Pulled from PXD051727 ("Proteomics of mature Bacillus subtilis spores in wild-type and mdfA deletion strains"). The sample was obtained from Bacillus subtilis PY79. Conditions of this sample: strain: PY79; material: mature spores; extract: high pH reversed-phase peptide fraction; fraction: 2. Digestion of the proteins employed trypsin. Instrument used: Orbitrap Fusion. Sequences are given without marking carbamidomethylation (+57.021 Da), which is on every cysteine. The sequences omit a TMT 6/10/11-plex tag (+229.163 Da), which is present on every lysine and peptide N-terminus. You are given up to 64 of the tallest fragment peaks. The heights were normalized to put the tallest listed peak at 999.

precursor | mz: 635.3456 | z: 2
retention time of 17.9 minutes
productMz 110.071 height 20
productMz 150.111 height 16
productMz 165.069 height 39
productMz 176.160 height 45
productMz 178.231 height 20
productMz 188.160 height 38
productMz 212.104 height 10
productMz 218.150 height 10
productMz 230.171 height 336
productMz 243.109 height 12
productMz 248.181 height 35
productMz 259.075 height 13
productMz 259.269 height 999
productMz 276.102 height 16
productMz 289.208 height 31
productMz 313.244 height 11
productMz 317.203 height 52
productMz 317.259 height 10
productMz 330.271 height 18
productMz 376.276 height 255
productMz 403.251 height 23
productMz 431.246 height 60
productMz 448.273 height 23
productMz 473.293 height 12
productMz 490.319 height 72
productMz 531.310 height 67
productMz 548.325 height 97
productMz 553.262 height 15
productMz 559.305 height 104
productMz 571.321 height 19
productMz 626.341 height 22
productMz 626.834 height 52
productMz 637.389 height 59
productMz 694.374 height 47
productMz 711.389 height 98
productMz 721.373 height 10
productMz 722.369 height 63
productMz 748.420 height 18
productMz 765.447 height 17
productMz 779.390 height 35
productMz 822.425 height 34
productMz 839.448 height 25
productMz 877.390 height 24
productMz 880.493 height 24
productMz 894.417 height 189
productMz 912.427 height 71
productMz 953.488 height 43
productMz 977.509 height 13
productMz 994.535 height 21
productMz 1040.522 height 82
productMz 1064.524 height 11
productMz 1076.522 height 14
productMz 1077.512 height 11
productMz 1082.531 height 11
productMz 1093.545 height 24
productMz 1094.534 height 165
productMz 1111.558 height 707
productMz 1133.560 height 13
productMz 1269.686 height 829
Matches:
#1 SNQYGDK (prob. 99%)
Modifications: only the fixed ones
Formula: C49[13C]8H90N12[15N]2O18
Calculated monoisotopic mass: 1268.6767 Da
Precursor mass error: -0.0 ppm
Source protein: Ribose-phosphate pyrophosphokinase (prs, P14193)
Organism: Bacillus subtilis
Order taken from the database: none
Peak assignments: parent at 1269.686; whole tag at 230.171; y1 at 376.276; b6 at 894.417; b3 at 559.305; y4 at 711.389; y3 at 548.325; a3 at 531.310; b4 at 722.369; b2 at 431.246; b1 at 317.203; parent-NH3++ at 626.834; a4 at 694.374; y6 at 953.488; b5 at 779.390; y5-NH3 at 822.425; a1 at 289.208; y5 at 839.448; b6-NH3 at 877.390; a2 at 403.251; parent-H2O++ at 626.341; y2-H2O at 473.293